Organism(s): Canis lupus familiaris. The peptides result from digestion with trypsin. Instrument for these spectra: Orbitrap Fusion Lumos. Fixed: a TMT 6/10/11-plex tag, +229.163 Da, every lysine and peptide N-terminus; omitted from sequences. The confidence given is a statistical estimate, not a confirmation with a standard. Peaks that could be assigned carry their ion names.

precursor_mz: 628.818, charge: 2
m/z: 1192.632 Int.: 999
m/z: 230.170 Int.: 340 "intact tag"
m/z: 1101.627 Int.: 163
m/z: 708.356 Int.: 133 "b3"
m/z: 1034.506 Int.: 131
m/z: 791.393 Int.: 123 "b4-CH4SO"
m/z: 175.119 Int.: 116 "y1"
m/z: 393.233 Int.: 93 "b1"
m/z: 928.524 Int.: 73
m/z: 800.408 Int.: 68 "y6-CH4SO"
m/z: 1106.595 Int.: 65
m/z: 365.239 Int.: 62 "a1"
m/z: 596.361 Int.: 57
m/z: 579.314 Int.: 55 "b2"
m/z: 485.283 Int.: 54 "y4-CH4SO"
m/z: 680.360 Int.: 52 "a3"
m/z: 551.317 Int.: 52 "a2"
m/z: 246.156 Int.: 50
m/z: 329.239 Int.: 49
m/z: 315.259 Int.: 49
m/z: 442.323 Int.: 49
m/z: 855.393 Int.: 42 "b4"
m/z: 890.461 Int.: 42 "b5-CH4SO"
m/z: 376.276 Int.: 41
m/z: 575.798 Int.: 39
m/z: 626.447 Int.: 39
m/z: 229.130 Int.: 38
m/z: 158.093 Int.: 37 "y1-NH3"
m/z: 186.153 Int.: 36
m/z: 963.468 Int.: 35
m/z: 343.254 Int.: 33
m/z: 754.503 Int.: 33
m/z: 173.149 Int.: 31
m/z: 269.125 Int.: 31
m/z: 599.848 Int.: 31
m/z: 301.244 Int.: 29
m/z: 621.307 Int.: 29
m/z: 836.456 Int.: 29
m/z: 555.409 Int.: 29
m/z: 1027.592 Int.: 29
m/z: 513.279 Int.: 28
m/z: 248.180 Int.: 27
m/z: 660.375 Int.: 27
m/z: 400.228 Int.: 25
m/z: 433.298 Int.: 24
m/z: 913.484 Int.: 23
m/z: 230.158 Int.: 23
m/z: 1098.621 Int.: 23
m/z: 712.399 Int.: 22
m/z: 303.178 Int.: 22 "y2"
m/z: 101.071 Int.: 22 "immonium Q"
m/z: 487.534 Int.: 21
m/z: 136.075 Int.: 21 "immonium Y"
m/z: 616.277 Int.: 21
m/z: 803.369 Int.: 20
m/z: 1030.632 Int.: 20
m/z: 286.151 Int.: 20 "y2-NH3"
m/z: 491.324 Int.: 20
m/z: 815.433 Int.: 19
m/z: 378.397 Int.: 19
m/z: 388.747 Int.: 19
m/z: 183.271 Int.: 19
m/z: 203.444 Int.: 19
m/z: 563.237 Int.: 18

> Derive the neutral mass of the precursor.
Multiplying (m/z − 1.00728) by 2 gives a neutral mass of 1255.621 Da.

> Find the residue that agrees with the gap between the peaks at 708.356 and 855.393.
The residue matching the gap of 147.037 is methionine (M) with oxidation, residue mass 147.035.

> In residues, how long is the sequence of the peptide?
7 residues.

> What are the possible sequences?
1) YWEM(+15.99)VQR (prob. 0.98)

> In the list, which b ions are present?
b1, b2, b3 and b4.

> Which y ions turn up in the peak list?
y1 and y2.